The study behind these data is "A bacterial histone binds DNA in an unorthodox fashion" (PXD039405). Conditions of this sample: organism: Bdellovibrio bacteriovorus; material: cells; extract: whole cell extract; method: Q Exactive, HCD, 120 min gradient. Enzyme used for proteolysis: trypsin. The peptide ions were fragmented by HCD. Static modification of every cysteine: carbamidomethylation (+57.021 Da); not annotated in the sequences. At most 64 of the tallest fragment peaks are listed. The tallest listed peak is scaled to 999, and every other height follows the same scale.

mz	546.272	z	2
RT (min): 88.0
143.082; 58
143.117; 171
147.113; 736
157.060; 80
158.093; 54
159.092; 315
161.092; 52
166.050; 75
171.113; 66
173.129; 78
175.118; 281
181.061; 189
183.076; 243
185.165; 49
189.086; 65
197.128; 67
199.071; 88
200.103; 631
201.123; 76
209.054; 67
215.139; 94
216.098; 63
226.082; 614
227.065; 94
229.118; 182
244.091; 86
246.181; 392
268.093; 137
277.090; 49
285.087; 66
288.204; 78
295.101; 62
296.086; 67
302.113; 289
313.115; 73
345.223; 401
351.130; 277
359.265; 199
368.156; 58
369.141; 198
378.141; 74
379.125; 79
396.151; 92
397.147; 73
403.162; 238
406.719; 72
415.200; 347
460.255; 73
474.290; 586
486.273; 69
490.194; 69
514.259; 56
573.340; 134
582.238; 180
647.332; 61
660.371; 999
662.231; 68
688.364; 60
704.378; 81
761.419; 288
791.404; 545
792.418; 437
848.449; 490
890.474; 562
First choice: ENSTWDLVK
Estimated confidence: 99%
Close rivals: nothing close
Monoisotopic mass: 1090.5295 Da
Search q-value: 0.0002
Source protein: Proline iminopeptidase (B9G79_02100, A0A1Z3N4P4)
Order not fixed by the main ion series: E1-N2
Identified fragments: 147.113: y1, 159.092: Imm-W, 216.098: a2, 226.082: b2-18, 227.065: b2-17, 244.091: b2, 246.181: y2, 313.115: b3-18, 359.265: y3, 403.162: int(TWD), 415.200: int(WDL), 474.290: y4, 490.194: int(STWD), 660.371: y5, 761.419: y6, 848.449: y7
Further peaks fit a co-eluting peptide: AQVSMLDGIR [z=2] - 175.118: y1, 200.103: b2, 288.204: y2, 345.223: y3, 704.378: y6, 791.404: y7, 890.474: y8